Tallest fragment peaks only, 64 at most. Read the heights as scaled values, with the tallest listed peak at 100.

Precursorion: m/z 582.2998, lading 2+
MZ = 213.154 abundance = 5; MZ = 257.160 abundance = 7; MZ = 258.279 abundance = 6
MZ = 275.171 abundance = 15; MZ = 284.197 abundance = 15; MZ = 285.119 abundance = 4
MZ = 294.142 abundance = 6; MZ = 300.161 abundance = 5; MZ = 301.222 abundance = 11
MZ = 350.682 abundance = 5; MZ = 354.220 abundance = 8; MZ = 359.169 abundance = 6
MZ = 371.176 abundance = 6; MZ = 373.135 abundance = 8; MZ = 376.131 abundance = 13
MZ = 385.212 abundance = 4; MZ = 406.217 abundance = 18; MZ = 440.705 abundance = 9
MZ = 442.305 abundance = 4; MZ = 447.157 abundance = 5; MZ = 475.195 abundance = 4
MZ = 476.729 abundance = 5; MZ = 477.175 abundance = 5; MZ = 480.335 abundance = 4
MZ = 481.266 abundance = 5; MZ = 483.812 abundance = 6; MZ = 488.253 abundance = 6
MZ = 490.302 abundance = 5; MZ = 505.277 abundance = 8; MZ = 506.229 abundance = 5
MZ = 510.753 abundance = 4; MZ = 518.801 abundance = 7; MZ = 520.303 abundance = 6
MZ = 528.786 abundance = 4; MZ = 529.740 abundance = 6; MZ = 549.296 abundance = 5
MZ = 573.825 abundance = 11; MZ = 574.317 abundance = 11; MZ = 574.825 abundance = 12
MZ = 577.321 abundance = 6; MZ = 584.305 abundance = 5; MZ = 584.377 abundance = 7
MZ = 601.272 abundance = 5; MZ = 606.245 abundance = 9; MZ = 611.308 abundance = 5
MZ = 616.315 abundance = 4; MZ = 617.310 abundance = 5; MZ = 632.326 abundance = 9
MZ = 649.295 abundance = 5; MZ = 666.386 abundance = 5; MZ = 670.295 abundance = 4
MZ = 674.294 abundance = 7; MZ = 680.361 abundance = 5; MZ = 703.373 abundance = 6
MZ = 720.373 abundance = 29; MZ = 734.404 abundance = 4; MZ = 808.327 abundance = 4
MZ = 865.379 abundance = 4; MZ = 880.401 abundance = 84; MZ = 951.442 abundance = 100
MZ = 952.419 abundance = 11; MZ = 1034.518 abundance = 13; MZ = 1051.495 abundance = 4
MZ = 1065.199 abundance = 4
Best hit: LVAC[+57.0215]SQVMQK
Assignment confidence: very strong, 99%
Also possible: none found
Chemical formula: C48H86N14O15S2; Monoisotopic mass: 1162.5839 Da; Mass error: +1.0 ppm; Share of listed intensity explained: 50%; Bonds covered: 6 of 9; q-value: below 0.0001; Taxon: Brucella abortus; Neutral mass: 1162.585 Da
Assignments:
275.171: y2+
406.217: y3+
505.277: y4+
720.373: y6+
880.401: y7+
440.705: y7++
951.442: y8+
284.197: b3+
257.160: y2-H2O+
488.253: y4-NH3+
616.315: y5-NH3+
376.131: int C[+57.0215]SQ
475.195: int C[+57.0215]SQV

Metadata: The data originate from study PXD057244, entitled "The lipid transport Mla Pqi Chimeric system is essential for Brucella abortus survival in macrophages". Material from Brucella abortus was analysed. Recorded for this sample: material: cell lysate; extract: Strep-tag affinity pull-down of MpcA (MagStrep XT beads). Protease: trypsin. Spectra from timsTOF Pro.